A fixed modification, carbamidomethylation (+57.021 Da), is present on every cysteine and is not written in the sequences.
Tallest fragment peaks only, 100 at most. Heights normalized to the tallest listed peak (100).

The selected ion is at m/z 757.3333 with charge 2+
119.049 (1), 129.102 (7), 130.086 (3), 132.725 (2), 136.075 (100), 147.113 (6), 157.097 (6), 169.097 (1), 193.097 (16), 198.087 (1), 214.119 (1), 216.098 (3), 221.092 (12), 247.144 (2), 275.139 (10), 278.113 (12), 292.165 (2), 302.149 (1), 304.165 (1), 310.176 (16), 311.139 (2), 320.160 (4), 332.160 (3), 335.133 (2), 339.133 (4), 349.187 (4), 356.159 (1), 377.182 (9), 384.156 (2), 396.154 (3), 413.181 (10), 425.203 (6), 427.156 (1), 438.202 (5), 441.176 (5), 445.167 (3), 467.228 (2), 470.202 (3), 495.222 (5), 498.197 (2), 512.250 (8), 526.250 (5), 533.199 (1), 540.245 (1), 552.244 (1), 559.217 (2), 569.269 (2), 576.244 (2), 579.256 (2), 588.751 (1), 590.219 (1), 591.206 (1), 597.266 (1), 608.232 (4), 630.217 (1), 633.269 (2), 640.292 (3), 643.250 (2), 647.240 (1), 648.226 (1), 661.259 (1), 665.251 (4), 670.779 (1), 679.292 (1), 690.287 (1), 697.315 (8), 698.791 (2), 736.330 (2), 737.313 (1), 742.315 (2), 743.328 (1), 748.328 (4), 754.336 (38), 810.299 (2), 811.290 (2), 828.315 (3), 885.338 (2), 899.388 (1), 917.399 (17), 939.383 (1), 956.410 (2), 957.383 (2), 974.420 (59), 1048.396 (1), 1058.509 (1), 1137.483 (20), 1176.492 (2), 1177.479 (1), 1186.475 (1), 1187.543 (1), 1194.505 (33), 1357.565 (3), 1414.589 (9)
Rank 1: VGYGYGYGGNTDYK, probability 99%
Mods: none | Formula: C69H92N16O23 | Theoretical neutral mass: 1512.6521 Da | Mass error: -0.1 ppm | Share of listed intensity explained: 81% | Backbone bonds with an ion: 13 of 13 | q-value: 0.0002 | Observed mass: 1512.652 Da
Ion assignments: y1 at 147.113, y2 at 310.176, y3 at 425.203, y4 at 526.250, y5 at 640.292, y6 at 697.315, y7 at 754.336, y8 at 917.399, y9 at 974.420, y10 at 1137.483, y11 at 1194.505, y12 at 1357.565, y12++ at 679.292, y13 at 1414.589, b2 at 157.097, b3 at 320.160, b4 at 377.182, b5 at 540.245, b6 at 597.266, y1-NH3 at 130.086, y7-H2O at 736.330, y7-NH3 at 737.313, y8-H2O at 899.388, y9-H2O at 956.410, y11-H2O at 1176.492, y11-NH3 at 1177.479, y11-H2O++ at 588.751, y12-NH3++ at 670.779, y13-H2O++ at 698.791, b3-H2O at 302.149, b6-H2O at 579.256, b7-H2O at 742.315, b12-H2O at 1186.475, a2 at 129.102, a3 at 292.165, a4 at 349.187, a5 at 512.250, a6 at 569.269, precursor-H2O++ at 748.328, internal GY-CO at 193.097, internal NT-H2O at 198.087, internal NT at 216.098, internal GY at 221.092, internal GYG at 278.113, internal GYGG at 335.133, internal YGY at 384.156, internal GYGY at 441.176, immonium Y at 136.075

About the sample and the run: Sample details: organism: Brassica napus; material: rapeseed protein isolate; extract: alkaline extraction, acid precipitation, soluble at pH 7.2, ultrafiltration 3 kDa. Digestion enzyme: trypsin. Recorded with HCD fragmentation (instrument: Orbitrap Exploris 480).